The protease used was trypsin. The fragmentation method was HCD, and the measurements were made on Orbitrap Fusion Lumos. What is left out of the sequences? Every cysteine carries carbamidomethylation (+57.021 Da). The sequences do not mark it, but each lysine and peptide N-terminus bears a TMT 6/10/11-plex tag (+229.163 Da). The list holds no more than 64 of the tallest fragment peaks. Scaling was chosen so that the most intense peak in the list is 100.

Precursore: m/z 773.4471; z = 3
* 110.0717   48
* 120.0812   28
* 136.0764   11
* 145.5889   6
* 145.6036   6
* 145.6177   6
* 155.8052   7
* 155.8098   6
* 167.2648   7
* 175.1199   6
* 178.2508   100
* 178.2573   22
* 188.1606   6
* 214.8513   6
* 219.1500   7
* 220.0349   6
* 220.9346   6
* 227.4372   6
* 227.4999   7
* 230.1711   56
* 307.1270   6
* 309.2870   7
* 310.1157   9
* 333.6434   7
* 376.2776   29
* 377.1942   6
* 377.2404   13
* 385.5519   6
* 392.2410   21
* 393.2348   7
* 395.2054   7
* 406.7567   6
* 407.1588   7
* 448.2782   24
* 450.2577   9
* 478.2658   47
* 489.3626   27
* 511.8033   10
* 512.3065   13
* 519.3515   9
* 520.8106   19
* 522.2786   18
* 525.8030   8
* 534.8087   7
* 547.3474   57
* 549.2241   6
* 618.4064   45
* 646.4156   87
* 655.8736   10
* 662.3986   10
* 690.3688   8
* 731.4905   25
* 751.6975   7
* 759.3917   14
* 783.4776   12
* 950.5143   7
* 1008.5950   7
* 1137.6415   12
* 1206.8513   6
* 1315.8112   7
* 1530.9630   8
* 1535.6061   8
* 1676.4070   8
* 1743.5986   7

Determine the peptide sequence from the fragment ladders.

Precursor neutral mass is 2317.319 Da (m/z 773.4471, charge state 3+).

Starting from water plus a proton (19.018), the y series reads from the C-terminus:
y1 376.2776: +357.2598 = K(+229.16)
y2 489.3626: +113.0850 = L/I
y3 618.4064: +129.0438 = E
y4 731.4905: +113.0841 = L/I
y6 1008.5950: +277.1045 = a gap that could be N + Y
y7 1137.6415: +129.0465 = E
Remainder from the last y ion to MH+: 1180.69 = an open gap

b ions read from the N-terminal end; the starting point is a proton (1.007):
b1 377.2404: +376.2331 = F with the terminal +229.16
b2 448.2782: +71.0378 = A
b3 547.3474: +99.0692 = V
b4 646.4156: +99.0682 = V
b5 783.4776: +137.0620 = H

Given the precursor mass, the b ion at 783.4776 and the y ion at 1137.6415 break bonds that are 398.21 apart: an open gap

The steps fix FAVVH(398.21 Da)E(277.1045 Da)LELK, where a mass stands for residues that they leave open. Mass does not tell L from I, so L stands for either.

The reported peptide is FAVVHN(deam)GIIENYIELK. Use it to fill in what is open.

398.21: N(deam)GII, 398.217 by calculation
277.1045: NY, 277.106 by calculation
Peptide mass: 2317.309 Da (calculated).

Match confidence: fairly high
What each peak is: y1 (376.28); y2 (489.36); y3 (618.41); y4 (731.49); y6 (1008.60); y7 (1137.64); b1 (377.24); b2 (448.28); b3 (547.35); b4 (646.42); b5 (783.48); b5²⁺ (392.24); b7²⁺ (478.27); b8²⁺ (534.81); b10²⁺ (655.87); b8-H2O²⁺ (525.80); a3 (519.35); internal HN(deam)G (310.12); internal ENY (407.16); imm H (110.07); imm F (120.08); imm Y (136.08); intact tag (230.17)